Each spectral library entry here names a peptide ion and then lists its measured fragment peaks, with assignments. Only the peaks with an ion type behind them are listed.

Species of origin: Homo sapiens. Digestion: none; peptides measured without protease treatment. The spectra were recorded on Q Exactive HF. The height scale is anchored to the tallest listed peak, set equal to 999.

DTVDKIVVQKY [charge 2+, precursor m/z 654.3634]
101.07	65 <imm Q>
136.08	220 <imm Y>
182.08	97 <y1>
189.09	113 <a2>
217.08	113 <b2>
298.14	84 <b3-H2O>
310.18	290 <y2>
537.31	93 <y4>
636.37	121 <y5>
672.36	157 <b6>
749.45	64 <y6>
771.43	241 <b7>
870.50	202 <b8>
877.55	80 <y7>
992.58	134 <y8>
998.56	110 <b9>
1307.73	999 <prec>
Match confidence: 99%

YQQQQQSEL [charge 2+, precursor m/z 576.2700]
84.05	703 <imm E-H2O>
86.10	999 <imm L/I>
101.07	546 <imm Q>
102.06	569 <imm E>
132.10	815 <y1>
136.08	851 <imm Y>
243.13	872 <y2-H2O>
292.13	594 <b2>
420.19	449 <b3>
548.25	462 <b4>
676.30	444 <b5>
Match confidence: 99%

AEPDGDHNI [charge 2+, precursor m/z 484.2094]
70.07	169 <imm P>
86.10	150 <imm L/I>
88.04	43 <imm D>
102.06	64 <imm E>
173.09	251 <a2>
201.09	123 <b2>
228.13	65 <y2-H2O>
375.66	34 <y7-NH3++>
383.20	34 <y3>
522.20	53 <int PDGDH>
555.25	41 <y5>
670.28	72 <y6>
767.33	999 <y7>
Match confidence: 99%